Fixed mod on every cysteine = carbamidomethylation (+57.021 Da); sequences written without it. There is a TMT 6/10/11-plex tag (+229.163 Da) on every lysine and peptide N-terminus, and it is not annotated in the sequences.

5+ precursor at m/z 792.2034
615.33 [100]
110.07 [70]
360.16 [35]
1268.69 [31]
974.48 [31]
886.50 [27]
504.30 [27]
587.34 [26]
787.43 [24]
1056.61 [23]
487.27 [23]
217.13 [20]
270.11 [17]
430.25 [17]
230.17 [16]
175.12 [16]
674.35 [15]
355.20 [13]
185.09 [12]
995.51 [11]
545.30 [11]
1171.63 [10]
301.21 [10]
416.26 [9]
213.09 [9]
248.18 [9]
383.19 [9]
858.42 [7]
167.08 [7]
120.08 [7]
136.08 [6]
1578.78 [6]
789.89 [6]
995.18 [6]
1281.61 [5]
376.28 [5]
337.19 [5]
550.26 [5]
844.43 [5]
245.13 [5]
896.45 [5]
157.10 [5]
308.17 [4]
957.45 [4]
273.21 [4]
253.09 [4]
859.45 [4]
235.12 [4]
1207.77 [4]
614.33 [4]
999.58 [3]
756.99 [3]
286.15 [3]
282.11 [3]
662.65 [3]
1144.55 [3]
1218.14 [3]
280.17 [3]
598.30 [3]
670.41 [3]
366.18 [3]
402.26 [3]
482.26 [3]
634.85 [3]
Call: AEGQPFDPSLHDAVLREETTEHPDGIVLEELQR
Est. probability: 0.99
Modifications: only the fixed ones
Chemical formula: C169[13C]4H271N46[15N]O59
Calculated monoisotopic mass: 3955.9755 Da
Intensity explained: 83%
Backbone bonds with an ion: 16 of 32
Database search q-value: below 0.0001
Neutral mass: 3955.981 Da
Peak assignments: y1 (175.12), y3 (416.26), y4 (545.30), y5 (674.35), y6 (787.43), y7 (886.50), y8 (999.58), y9 (1056.61), y10 (1171.63), y11 (1268.69), y11²⁺ (634.85), y26³⁺ (995.18), b1 (301.21), b2 (430.25), b3 (487.27), b4 (615.33), b6 (859.45), b7 (974.48), y2-NH3 (286.15), b4-NH3 (598.30), b7-NH3 (957.45), a1 (273.21), a2 (402.26), a4 (587.34), internal PS-CO (157.10), internal PS-H2O (167.08), internal PS (185.09), internal DP (213.09), internal PF-CO (217.13), internal HP (235.12), internal PF (245.13), internal HD (253.09), internal PDG (270.11), internal PFD (360.16), internal LHD (366.18), internal PDGI (383.19), internal PDGIV (482.26), internal PSLHD (550.26), imm H (110.07), imm F (120.08), whole tag (230.17), y26³⁺ M+1 (995.51)

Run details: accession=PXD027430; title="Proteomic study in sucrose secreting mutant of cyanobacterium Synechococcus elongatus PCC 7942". This one is from Synechococcus elongatus PCC 7942 = FACHB-805. Sample details: strain: PCC 7942. The proteins were cleaved with trypsin. The data come from Q Exactive HF.